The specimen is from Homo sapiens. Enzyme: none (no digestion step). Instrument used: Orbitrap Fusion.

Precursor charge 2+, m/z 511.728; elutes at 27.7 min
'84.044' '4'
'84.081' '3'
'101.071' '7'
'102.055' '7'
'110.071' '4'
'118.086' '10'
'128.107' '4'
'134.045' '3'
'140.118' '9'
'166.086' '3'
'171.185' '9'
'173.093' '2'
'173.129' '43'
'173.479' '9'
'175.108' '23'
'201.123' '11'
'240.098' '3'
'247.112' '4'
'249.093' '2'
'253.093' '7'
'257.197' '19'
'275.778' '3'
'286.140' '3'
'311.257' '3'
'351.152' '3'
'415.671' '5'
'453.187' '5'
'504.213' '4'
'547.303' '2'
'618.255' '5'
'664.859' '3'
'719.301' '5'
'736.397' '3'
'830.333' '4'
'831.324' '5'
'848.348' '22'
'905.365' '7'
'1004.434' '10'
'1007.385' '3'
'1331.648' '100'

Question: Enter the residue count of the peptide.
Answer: 9 residues long.

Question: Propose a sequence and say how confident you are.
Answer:
  VM(ox)EQNTEGV	confident, 99%

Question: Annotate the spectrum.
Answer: [(84.044, "imm E-H2O"), (101.071, "imm Q"), (102.055, "imm E"), (118.086, "y1"), (175.108, "y2"), (247.112, "b2"), (286.140, "y3-H2O"), (504.213, "b4"), (618.255, "b5"), (719.301, "b6"), (830.333, "b7-H2O"), (831.324, "b7-NH3"), (848.348, "b7"), (905.365, "b8")]

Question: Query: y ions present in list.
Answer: y1 and y2.

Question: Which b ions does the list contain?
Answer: b2, b4, b5, b6, b7 and b8.